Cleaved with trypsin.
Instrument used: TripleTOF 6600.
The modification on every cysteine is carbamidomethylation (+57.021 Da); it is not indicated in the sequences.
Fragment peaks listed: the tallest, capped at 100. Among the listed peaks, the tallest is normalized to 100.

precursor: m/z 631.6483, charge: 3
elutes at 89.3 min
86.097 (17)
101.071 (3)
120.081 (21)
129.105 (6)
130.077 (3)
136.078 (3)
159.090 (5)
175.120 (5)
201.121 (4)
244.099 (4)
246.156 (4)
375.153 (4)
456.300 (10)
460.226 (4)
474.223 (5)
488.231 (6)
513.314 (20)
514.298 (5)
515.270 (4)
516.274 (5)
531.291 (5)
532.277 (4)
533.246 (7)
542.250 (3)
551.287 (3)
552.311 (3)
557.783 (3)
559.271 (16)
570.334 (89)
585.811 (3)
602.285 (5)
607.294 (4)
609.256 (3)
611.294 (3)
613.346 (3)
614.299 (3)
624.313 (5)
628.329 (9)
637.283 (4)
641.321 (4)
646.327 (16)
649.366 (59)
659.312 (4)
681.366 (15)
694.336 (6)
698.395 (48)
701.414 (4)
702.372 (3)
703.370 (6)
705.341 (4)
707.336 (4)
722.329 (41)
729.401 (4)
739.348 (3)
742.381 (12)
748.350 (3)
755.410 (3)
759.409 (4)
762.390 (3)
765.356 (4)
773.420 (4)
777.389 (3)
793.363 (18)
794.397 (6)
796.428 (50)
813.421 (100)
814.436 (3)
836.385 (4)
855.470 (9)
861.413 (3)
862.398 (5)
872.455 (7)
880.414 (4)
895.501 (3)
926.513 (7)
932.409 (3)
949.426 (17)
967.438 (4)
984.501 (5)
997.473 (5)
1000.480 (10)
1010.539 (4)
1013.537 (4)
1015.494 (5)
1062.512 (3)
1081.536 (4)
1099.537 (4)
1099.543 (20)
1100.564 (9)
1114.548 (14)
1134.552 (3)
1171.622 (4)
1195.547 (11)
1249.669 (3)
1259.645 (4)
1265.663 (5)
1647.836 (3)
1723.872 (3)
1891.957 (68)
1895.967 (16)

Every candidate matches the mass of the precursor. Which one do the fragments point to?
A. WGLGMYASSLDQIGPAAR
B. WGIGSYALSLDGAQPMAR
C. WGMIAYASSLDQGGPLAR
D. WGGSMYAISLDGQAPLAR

Option C. In terms of matched b and y ions, the counts are 2 for A, 2 for B, 20 for C and 3 for D.

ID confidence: confident
Assigned peaks: immonium L/I at 86.097; immonium Q at 101.071; immonium Y at 136.078; immonium W at 159.090; y1 at 175.120; y2 at 246.156; b3 at 375.153; y4 at 456.300; b4 at 488.231; y5 at 513.314; b5 at 559.271; y6 at 570.334; y7-NH3 at 681.366; a6 at 694.336; y7 at 698.395; y14²⁺ at 703.370; b6 at 722.329; b7 at 793.363; y8 at 813.421; b8-H2O at 862.398; b8 at 880.414; y9 at 926.513; b9-H2O at 949.426; b9 at 967.438; y10 at 1013.537; b10-H2O at 1062.512; y11 at 1100.564; y12 at 1171.622; b11 at 1195.547
Likely co-fragmented peptide: SVQAM(ox)LPAADVFPYTIR, 3+, precursor 632.33. Ions: y4 at 552.311; b6 at 646.327; y5 at 649.366; y7 at 895.501; b10 at 1000.480; b11 at 1099.543